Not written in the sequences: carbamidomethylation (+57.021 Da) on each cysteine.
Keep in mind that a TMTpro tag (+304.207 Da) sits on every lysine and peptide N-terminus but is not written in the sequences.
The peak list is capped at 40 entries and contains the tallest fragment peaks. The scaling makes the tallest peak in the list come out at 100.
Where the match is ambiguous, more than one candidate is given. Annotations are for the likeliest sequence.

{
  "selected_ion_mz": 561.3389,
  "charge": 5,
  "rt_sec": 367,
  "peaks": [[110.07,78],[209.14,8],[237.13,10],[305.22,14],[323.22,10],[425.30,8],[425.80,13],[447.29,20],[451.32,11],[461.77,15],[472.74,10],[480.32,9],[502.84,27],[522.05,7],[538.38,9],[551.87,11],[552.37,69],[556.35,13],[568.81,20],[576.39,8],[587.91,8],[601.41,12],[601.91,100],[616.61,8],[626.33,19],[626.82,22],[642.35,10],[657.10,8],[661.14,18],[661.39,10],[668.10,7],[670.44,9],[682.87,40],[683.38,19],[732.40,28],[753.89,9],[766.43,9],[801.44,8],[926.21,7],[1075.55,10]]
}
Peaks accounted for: 451.32 y1; 766.43 y4; 461.77 y5++; 568.81 y7++; 626.33 y8++; 682.87 y9++; 732.40 y10++; 425.80 b2++; 502.84 b4++; 552.37 b5++; 601.91 b6++; 670.44 b7++; 447.29 b7+++; 480.32 b8+++; 556.35 b10+++; 209.14 int. VH-CO; 237.13 int. VH; 110.07 imm H; 305.22 cleaved tag
Candidate peptides:
- LKPGVVHVIDVDRGEEK, 0.99
Mods: only the fixed ones; Share of listed intensity explained: 70%; Protein's organism: Homo sapiens; Observed mass: 2801.658 Da; Peptide ends: one end was not made by the enzyme; Order not fixed by the main ion series: L1-K2, P3-G4, V11-D12, G14-E16

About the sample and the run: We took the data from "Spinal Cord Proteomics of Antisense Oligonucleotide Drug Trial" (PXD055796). Source species: Homo sapiens. Sample details: run type: fraction series; material: spinal cord tissue; extract: high-pH reversed-phase peptide fraction; fraction: 23. The protein sample was treated with trypsin for digestion. Instrument = Orbitrap Astral; fragmentation = HCD.